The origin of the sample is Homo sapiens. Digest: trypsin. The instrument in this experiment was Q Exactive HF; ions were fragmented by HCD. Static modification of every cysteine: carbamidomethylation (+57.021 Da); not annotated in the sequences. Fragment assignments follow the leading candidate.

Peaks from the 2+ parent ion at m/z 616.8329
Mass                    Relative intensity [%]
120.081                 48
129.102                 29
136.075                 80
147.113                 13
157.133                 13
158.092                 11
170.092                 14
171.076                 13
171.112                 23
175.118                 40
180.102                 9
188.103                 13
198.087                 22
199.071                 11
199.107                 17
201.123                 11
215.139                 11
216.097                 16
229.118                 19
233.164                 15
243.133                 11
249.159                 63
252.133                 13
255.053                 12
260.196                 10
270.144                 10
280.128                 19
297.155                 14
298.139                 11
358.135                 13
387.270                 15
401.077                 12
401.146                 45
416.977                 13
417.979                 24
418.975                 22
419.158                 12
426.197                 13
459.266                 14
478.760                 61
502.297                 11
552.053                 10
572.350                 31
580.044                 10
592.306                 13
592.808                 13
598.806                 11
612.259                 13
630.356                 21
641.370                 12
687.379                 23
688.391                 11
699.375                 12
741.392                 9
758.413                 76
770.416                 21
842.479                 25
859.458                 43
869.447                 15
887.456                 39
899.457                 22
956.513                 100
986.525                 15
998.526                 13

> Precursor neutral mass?
It is 1231.651 Da, since (m/z − 1.00728) × 2 gives that value.

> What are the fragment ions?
{"imm(Y)": 136.08, "y1-NH3": 158.09, "y1": 175.12, "a2": 249.16, "y3": 387.27, "y8²⁺": 478.76, "y4": 502.30, "y5": 630.36, "y6-NH3": 741.39, "y6": 758.41, "y7": 859.46, "y8": 956.51}

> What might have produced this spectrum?
YIPTQQDVLR
Probability: 0.98

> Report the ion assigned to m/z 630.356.
m/z 630.356 is labelled y5, which refers to the last 5 residues (QDVLR), charge 1+.

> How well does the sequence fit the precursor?
Against the calculated m/z of 616.8353, the error is -3.9 ppm.

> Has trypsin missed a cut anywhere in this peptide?
No.